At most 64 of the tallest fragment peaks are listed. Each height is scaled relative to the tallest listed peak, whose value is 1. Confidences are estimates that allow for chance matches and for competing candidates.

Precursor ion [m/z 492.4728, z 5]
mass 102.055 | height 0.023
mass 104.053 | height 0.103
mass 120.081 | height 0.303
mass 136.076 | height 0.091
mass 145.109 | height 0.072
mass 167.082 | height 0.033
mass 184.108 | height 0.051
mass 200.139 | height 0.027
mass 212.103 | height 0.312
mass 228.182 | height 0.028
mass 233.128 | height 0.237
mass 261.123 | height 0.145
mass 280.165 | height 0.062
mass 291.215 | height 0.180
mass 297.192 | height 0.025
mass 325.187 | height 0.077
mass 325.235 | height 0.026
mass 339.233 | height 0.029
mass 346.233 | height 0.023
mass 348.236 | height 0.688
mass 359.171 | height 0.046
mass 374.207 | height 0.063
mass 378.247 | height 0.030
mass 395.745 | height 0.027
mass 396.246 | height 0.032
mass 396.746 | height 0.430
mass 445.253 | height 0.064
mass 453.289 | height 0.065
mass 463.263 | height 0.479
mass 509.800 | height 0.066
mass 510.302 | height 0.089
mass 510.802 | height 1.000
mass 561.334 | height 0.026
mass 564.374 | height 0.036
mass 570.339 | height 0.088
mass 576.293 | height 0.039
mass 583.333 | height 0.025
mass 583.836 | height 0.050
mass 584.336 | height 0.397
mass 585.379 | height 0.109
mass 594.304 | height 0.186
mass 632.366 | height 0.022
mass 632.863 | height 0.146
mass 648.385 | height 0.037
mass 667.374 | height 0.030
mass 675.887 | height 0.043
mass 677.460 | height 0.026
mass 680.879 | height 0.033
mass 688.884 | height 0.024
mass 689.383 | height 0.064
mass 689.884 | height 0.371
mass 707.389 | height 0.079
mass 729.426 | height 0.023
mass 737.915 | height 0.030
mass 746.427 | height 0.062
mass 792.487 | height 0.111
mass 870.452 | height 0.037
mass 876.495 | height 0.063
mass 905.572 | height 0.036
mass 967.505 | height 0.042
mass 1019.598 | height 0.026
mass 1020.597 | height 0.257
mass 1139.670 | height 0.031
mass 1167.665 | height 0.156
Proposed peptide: [+144.1021]-FK[+144.1021]LDLDFPNLPYLMDGK[+144.1021] [99%]
PTMs: an iTRAQ 4-plex tag on the N-terminus, an iTRAQ 4-plex tag on K2 and an iTRAQ 4-plex tag on K17
Elemental formula: C108[13C]9H180N23[15N]3O29S
Precursor mass error: -2.7 ppm
Order not shown by the fragments: F1-K2
Annotated peaks:
104.053 → imm(M)
120.081 → imm(F)
136.076 → imm(Y)
145.109 → tag ion
184.108 → PN-CO internal
212.103 → PN internal
233.128 → PY-CO internal
261.123 → PY internal
291.215 → y1
325.187 → PNL internal
339.233 → b3 2+
348.236 → y2
359.171 → FPN internal
374.207 → LPY internal
396.746 → b4 2+
445.253 → y3-H2O
453.289 → b5 2+
463.263 → y3
510.802 → b6 2+
564.374 → b2
576.293 → y4-H2O
584.336 → b7 2+
594.304 → y4
632.863 → b8 2+
677.460 → b3
680.879 → b9-H2O 2+
689.383 → y5-H2O
689.884 → b9 2+
707.389 → y5
737.915 → b10-NH3 2+
746.427 → b10 2+
792.487 → b4
870.452 → y6
905.572 → b5
967.505 → y7
1020.597 → b6
1139.670 → a7
1167.665 → b7

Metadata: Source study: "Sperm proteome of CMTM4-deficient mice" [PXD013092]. The analysed material came from Mus musculus. Sample conditions: material: sperm; itraq mix: Cmtm4 knockout and wild type. The sample was digested using trypsin. Instrument of acquisition: Q Exactive.